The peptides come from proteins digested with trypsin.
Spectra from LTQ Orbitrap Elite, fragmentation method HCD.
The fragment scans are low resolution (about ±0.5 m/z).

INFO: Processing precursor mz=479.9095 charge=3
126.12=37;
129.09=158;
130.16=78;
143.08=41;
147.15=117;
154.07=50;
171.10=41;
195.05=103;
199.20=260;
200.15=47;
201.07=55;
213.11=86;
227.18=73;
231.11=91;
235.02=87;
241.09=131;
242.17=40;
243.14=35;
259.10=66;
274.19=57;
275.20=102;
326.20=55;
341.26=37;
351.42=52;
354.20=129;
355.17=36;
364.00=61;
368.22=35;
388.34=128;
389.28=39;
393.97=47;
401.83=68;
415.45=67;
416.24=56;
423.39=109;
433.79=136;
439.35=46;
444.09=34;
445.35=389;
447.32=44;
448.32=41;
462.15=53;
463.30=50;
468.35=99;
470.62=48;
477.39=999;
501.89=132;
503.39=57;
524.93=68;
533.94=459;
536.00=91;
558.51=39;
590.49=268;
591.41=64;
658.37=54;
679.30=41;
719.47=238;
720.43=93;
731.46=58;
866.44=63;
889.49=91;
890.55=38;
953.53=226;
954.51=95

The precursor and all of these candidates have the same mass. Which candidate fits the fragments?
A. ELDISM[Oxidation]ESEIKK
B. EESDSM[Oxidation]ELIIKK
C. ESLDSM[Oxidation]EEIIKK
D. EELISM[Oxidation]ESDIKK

Answer: D, EELISM[Oxidation]ESDIKK. Matching b and y ions: 7 for A, 8 for B, 6 for C and 13 for D.

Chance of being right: 0.99
Fragment ions:
y1 147.15
y2 275.20
y3 388.34
y4 503.39
y7 866.44
y7 2+ 433.79
y8 953.53
y8 2+ 477.39
y9 2+ 533.94
b2 259.10
b2-H2O 241.09
b3-H2O 354.20
a2 231.11
b8 2+ or y8-H2O 2+ 468.35
y5 or y10 2+ 590.49
y6 or b6 719.47
b3-H2O isotope 355.17
y3 isotope 389.28
y8 isotope 954.51